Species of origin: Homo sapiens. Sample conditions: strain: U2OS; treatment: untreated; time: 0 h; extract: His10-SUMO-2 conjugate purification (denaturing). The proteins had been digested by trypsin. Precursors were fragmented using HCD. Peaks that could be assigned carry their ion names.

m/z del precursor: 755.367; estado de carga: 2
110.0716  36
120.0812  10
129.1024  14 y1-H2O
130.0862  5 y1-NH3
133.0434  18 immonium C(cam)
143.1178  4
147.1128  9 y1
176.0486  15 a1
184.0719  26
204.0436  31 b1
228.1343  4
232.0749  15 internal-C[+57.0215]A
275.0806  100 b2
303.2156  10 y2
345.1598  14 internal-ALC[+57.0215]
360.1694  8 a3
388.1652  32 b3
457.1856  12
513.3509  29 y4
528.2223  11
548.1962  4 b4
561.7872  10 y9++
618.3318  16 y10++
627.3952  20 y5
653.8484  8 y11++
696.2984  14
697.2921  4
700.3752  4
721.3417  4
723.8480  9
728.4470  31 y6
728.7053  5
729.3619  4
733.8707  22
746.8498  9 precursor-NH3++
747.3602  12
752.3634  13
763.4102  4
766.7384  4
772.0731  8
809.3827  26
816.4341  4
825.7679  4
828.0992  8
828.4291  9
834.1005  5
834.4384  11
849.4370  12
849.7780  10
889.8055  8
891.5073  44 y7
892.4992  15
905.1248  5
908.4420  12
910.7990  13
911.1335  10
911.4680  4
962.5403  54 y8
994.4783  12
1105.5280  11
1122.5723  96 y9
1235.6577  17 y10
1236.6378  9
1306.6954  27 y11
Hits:
1. [+43.0058]-C[+57.0215]ALC[+57.0215]AYTNPIRK - very high, 99%
Elemental formula: C63H104N20O19S2
Calculated mass: 1508.7228 Da
Cleavages seen: 10 of 11
From protein: Zinc finger protein 462 (ZNF462, Q96JM2)
Species: Homo sapiens
Order not fixed by the main ion series: P9-I10